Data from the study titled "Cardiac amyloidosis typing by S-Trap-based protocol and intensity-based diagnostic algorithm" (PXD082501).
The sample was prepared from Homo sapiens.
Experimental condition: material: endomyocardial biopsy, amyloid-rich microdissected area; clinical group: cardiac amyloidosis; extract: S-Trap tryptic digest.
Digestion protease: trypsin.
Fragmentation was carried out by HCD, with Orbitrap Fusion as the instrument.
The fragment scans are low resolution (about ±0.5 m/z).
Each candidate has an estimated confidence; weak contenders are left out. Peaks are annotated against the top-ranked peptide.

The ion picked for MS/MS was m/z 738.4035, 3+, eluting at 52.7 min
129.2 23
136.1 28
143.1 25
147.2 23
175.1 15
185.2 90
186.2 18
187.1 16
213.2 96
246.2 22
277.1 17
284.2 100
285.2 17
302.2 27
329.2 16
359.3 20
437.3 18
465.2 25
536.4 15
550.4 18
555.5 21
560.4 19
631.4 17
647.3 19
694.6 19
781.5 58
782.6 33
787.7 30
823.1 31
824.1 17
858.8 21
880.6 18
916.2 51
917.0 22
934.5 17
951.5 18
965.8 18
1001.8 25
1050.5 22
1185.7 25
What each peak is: 129.2 [y1-18] | 147.2 [y1] | 185.2 [a2] | 213.2 [b2] | 246.2 [y2] | 284.2 [b3] | 359.3 [y3] | 555.5 [y5] | 694.6 [y13^2] | 781.5 [y7] | 782.6 [y7 13C] | 787.7 [y15^2] | 823.1 [y16^2] | 858.8 [y17^2] | 880.6 [y8] | 916.2 [y18^2] | 965.8 [y19^2] | 1185.7 [y11]
Best candidate: VLAVN[+0.9840]AAGESDPAHVPEPVLVK (prob. 0.90)
Modified residues: deamidation on N5
Molecular formula: C99H161N25O32
Calculated monoisotopic mass: 2212.1739 Da
Mass error: +6.6 ppm
Share of listed intensity explained: 62%
Source protein: Titin (TTN, Q8WZ42)